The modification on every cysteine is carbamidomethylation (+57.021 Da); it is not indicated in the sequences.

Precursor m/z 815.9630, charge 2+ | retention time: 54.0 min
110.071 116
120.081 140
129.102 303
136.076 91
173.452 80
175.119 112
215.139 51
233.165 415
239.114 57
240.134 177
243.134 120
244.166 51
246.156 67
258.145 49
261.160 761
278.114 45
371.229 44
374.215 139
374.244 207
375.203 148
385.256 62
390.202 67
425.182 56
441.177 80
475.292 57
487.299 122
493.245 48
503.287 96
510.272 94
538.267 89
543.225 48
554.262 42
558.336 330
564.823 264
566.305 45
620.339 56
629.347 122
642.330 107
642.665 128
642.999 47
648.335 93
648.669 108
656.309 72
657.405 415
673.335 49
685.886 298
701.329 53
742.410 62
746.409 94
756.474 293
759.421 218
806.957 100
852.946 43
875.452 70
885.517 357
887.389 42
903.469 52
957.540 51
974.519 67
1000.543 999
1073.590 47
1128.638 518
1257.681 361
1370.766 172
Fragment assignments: 175.119 y1 +R, 246.156 y2 +A, 374.215 y3 +Q, 487.299 y4 +L, 558.336 y5 +A, 657.405 y6 +V, 756.474 y7 +V, 885.517 y8 +E, 1000.543 y9 +D, 1128.638 y10 +K, 564.823 y10++, 1257.681 y11 +E, 1370.766 y12 +L, 685.886 y12++, 759.421 y13++ +F, 261.160 b2 +LF, 374.244 b3 +L, 503.287 b4 +E, 746.409 b6 +KD, 875.452 b7 +E, 974.519 b8 +V, 1073.590 b9 +V, 620.339 y11-H2O++, 233.165 a2, 475.292 a4, 806.957 precursor-H2O++, 215.139 int(LE-CO), 240.134 int(EK-H2O), 243.134 int(LE), 258.145 int(EK), 371.229 int(LEK), 390.202 int(FLE), 120.081 F immonium
Call: LFLEKDEVVALQAR
Match probability: 99%
Theoretical neutral mass: 1629.9090 Da
Error: +1.5 ppm
Explained intensity: 75%
Bonds covered: 13 of 13
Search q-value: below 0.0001
Taxon: Sulfurospirillum multivorans
Neutral mass: 1629.911 Da

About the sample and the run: The study's record names Sulfurospirillum multivorans and Sulfurospirillum cavolei NBRC 109482. The sample: material: cells; extract: crude extract, short SDS gel cleanup. Proteolysis was carried out with trypsin. Fragmentation by HCD; spectra measured on Orbitrap Fusion.